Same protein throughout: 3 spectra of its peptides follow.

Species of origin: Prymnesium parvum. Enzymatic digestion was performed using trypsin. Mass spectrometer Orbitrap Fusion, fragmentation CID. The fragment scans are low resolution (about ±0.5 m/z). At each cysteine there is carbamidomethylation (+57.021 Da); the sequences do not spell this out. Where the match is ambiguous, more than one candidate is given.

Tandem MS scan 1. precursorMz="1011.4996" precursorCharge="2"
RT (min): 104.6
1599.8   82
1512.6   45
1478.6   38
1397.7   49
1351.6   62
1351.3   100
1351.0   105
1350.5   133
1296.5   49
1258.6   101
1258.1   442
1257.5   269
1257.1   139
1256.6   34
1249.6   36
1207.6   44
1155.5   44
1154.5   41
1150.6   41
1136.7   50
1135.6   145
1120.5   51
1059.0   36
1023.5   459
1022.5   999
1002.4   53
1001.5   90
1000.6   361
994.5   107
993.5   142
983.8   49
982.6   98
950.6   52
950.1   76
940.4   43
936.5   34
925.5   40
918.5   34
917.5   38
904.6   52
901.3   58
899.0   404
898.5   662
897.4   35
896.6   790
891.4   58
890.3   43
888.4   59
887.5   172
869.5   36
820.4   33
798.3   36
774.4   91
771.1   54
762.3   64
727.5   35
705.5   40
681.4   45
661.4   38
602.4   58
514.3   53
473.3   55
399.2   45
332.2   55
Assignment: LLPVSDDFLPYCEQVAR [very strong]
Peaks accounted for: 473.3 y4, 602.4 y5, 762.3 y6, 869.5 b8-18, 887.5 b8, 888.4 b8 13C, 898.5 y15(2+), 925.5 y7, 982.6 b9-18, 1000.6 b9, 1001.5 b9 13C, 1022.5 y8, 1023.5 y8 13C, 1135.6 y9, 1136.7 y9 13C, 1397.7 y11, 1512.6 y12, 1599.8 y13

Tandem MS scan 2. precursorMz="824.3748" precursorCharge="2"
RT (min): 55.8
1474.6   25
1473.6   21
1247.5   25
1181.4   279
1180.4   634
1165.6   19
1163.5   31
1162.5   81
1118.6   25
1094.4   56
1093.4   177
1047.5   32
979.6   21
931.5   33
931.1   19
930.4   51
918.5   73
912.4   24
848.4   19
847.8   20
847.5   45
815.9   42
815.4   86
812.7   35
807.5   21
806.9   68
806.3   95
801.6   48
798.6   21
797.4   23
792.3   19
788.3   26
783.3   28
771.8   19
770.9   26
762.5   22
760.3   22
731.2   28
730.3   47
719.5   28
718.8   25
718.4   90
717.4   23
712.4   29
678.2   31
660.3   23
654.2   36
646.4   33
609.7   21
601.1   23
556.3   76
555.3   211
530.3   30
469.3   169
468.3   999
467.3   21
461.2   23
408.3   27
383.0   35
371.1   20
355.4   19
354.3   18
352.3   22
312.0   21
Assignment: EAEAEAEAEYSPPVR [very strong]
Peaks accounted for: 371.1 y3, 468.3 y4, 469.3 y4 13C, 530.3 b5, 555.3 y5, 556.3 y5 13C, 601.1 b6, 718.4 y6, 730.3 b7, 731.2 b7 13C, 783.3 b8-18, 815.4 precursor-18(2+), 847.5 y7, 912.4 b9-18, 918.5 y8, 930.4 b9, 1047.5 y9, 1093.4 b10, 1094.4 b10 13C, 1118.6 y10, 1162.5 b11-18, 1163.5 b11-18 13C, 1180.4 b11, 1181.4 b11 13C, 1247.5 y11, 1473.6 b14

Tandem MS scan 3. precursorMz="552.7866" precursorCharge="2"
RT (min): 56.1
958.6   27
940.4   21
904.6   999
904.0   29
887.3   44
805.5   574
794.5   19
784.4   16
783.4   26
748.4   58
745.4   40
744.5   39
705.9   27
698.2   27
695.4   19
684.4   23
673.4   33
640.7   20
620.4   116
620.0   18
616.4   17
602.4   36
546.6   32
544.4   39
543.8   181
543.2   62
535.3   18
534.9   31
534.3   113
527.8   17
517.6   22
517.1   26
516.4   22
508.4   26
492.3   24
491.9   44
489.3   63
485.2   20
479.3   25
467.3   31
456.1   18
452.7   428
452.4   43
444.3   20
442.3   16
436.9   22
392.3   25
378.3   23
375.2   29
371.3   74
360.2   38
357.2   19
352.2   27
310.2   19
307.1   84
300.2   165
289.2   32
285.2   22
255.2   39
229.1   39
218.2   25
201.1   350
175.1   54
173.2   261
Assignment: TVVGQMEAAAK [very strong]
Peaks accounted for: 173.2 a2, 201.1 b2, 218.2 y2, 289.2 y3, 300.2 b3, 360.2 y4, 452.7 y9(2+), 467.3 b5-18, 489.3 y5, 543.8 precursor-18(2+), 602.4 y6-18, 616.4 b6, 620.4 y6, 745.4 b7, 748.4 y7, 805.5 y8, 904.6 y9, 940.4 b10-18, 958.6 b10

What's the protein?
threonine--tRNA ligase (AB1Y20_015389, A0AB34K016).

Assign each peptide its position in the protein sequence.
EAEAEAEAEYSPPVR (55-69), LLPVSDDFLPYCEQVAR (561-577), TVVGQMEAAAK (644-654).

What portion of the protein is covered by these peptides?
43 of 668 residues covered (6%).